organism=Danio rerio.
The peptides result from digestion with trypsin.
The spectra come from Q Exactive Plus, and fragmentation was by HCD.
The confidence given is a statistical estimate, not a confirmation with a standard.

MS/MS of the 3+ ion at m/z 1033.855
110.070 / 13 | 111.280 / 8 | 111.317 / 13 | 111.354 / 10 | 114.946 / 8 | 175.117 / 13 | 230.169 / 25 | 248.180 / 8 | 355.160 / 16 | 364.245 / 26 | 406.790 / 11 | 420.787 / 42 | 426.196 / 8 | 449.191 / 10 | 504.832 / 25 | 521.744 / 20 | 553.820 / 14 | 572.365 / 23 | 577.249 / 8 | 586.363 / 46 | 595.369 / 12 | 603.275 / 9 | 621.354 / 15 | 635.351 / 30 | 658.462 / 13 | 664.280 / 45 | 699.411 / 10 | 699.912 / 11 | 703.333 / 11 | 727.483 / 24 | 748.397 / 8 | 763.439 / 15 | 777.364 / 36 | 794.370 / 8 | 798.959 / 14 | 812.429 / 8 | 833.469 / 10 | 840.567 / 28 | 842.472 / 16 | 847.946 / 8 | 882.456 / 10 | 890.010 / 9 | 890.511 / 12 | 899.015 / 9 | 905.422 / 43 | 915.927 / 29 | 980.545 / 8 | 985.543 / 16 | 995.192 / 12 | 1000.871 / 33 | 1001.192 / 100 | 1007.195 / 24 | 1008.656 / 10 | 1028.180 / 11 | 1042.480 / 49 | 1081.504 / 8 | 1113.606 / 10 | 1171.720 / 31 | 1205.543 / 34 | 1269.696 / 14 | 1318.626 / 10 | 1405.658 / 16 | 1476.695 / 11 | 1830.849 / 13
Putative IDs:
#1 [TMT6plex]-AK[TMT6plex]S[Phospho]LPAYPEQASLYHQISQNC[Carbamidomethyl]R | 99%
Monoisotopic mass: 3098.5415 Da; Matched intensity: 81%; Source protein: Protein phosphatase 1 regulatory subunit 3G (si:ch211-152c8.5, A0A8M2B9X2); Protein positions: 71-92; Protein's organism: Danio rerio; Measured neutral mass: 3098.543 Da; Order taken from the database: A1-K2, S3-L4, P5-A6, P8-E9, N20-C21
Assigned peaks: immonium H at 110.070; y1 at 175.117; intact tag at 230.169; internal PEQ at 355.160; b3-H3PO4^2+ at 364.245; b4-H3PO4^2+ at 420.787; internal PEQA at 426.196; y3 at 449.191; b6-H3PO4^2+ at 504.832; y8^2+ at 521.744; b6^2+ at 553.820; y4 at 577.249; b7-H3PO4^2+ at 586.363; y9^2+ at 603.275; b7^2+ at 635.351; b2 at 658.462; y5 at 664.280; b9-H3PO4^2+ at 699.411; b9-H3PO4^2+ 13C at 699.912; y11^2+ at 703.333; b3-H3PO4 at 727.483; b9^2+ at 748.397; b10-H3PO4^2+ at 763.439; y6 at 777.364; y13-NH3^2+ at 794.370; b11-H3PO4^2+ at 798.959; b10^2+ at 812.429; b4-H3PO4 at 840.567; b12-H3PO4^2+ at 842.472; b11^2+ at 847.946; b12-H2O^2+ at 882.456; b13-H3PO4^2+ at 899.015; y7 at 905.422; y15^2+ at 915.927; b14-H3PO4^2+ at 980.545; p-H3PO4^3+ at 1001.192; b6-H3PO4 at 1008.656; p-NH3^3+ at 1028.180; y8 at 1042.480; y18^2+ at 1081.504; b7-H3PO4 at 1171.720; y9 at 1205.543; b7 at 1269.696; y10 at 1318.626; y11 at 1405.658; y12 at 1476.695; y15 at 1830.849